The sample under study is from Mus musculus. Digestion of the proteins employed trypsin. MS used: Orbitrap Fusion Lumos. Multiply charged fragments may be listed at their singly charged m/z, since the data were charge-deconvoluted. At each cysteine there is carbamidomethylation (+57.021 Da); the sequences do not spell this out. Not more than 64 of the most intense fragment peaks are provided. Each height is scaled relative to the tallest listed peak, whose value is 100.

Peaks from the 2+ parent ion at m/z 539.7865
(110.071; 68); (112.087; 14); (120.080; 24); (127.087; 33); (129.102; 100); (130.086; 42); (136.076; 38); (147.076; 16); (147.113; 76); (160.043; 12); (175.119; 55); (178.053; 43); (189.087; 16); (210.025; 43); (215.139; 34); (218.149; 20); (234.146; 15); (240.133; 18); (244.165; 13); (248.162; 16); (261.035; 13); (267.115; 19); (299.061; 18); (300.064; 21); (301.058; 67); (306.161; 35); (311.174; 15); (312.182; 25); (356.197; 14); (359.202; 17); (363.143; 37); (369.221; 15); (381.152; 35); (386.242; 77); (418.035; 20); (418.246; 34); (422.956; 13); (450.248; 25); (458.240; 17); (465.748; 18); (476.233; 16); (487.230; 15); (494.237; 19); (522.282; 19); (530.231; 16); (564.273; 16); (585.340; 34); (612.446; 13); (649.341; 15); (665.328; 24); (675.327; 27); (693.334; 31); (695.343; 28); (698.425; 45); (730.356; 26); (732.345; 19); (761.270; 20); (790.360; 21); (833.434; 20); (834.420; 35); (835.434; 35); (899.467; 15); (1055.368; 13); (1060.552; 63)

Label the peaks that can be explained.
y1 +K = 147.113, y2 +A = 218.149, y4 +PA = 386.242, y6 +AQ = 585.340, y7 +L = 698.425, y8^2 +H = 418.246, b3 +ENH = 381.152, b4 +L = 494.237, b6 +AQ = 693.334, y1-H2O = 129.102, y1-NH3 = 130.086, b3-H2O = 363.143, b4-H2O = 476.233, b6-H2O = 675.327, internal PAA = 240.133, internal HLAQ = 450.248, immonium H = 110.071

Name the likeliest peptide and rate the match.
ENHLAQPAAK
Conf.: 99%

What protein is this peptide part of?
PR domain zinc finger protein 2 (Prdm2, A2A7B5), residues 862 to 871.

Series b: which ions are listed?
b3, b4 and b6.

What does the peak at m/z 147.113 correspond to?
mz=147.113; ion=y1; description=the last residue (K), charge 1+